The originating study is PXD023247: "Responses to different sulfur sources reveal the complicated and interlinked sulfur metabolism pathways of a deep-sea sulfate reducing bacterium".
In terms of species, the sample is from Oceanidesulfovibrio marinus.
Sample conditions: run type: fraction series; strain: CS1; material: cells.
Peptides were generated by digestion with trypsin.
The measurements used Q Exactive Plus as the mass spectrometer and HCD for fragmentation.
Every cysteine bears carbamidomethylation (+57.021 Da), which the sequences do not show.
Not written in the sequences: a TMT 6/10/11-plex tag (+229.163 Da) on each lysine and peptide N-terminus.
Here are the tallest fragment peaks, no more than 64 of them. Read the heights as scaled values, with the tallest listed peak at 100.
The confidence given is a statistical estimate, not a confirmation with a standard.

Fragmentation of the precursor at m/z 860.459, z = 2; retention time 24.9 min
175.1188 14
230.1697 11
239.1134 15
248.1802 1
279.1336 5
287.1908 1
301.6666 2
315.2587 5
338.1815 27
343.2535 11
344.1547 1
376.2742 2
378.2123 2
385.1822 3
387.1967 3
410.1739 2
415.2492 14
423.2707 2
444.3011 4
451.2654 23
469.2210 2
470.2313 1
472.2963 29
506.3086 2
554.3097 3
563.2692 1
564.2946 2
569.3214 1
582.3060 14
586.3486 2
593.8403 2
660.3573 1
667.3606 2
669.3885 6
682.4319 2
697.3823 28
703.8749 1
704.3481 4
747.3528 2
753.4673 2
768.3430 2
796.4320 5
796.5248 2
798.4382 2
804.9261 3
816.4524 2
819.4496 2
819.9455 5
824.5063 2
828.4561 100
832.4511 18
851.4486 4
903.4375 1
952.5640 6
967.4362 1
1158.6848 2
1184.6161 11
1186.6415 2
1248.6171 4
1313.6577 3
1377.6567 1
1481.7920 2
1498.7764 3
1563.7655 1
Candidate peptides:
1. LEPLAAQPHM[Oxidation]PDR, probability 99%
Molecular formula: C72[13C]4H123N20[15N]O22S
Calculated mass: 1718.8977 Da
Explained intensity: 52%
Bond coverage: 9 of 12
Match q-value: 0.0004
Residues whose order the peaks leave open: P3-L4, P8-H9, P11-D12
Assigned peaks: y1 = 175.1188, whole tag = 230.1697, a1 = 315.2587, b1 = 343.2535, y3 = 387.1967, a2 = 444.3011, y4-64 = 470.2313, b2 = 472.2963, b9(2+) = 593.8403, b10(2+) = 667.3606, b4 = 682.4319, y6-64 = 704.3481, b5 = 753.4673, y6 = 768.3430, b6 = 824.5063, parent-64(2+) = 828.4561, parent-18(2+) = 851.4486, y8-64 = 903.4375, b7 = 952.5640, y8 = 967.4362, y11-64 = 1184.6161, y11 = 1248.6171, y12-64 = 1313.6577, y12 = 1377.6567, b12-64 = 1481.7920